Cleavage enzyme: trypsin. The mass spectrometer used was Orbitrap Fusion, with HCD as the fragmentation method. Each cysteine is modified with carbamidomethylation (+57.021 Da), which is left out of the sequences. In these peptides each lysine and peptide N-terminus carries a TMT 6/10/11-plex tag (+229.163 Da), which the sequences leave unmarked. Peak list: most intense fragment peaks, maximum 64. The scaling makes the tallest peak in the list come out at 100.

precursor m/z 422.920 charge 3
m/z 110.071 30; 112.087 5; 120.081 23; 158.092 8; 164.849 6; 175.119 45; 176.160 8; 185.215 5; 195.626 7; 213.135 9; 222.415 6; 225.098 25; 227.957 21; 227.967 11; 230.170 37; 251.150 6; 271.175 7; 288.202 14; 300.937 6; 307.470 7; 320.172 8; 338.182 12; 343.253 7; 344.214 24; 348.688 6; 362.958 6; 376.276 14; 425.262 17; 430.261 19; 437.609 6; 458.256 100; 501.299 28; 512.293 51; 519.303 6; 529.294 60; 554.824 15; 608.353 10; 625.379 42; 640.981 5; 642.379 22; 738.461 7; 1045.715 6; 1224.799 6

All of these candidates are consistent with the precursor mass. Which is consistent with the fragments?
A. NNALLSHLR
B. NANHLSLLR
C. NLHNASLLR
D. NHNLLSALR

Best fit: A
Ion matches (b and y): 11 for A, 5 for B, 3 for C and 3 for D.

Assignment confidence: 0.99
Peak annotations: 175.12: y1, 288.20: y2, 425.26: y3, 213.14: y3++, 512.29: y4, 625.38: y5, 738.46: y6, 344.21: b1, 458.26: b2, 529.29: b3, 642.38: b4, 158.09: y1-NH3, 271.18: y2-NH3, 608.35: y5-NH3, 430.26: a2, 501.30: a3, 225.10: internal-SH, 251.15: internal-HL, 320.17: internal-LSH-H2O, 338.18: internal-LSH, 110.07: Imm-H, 112.09: Imm-R-NH3, 230.17: whole tag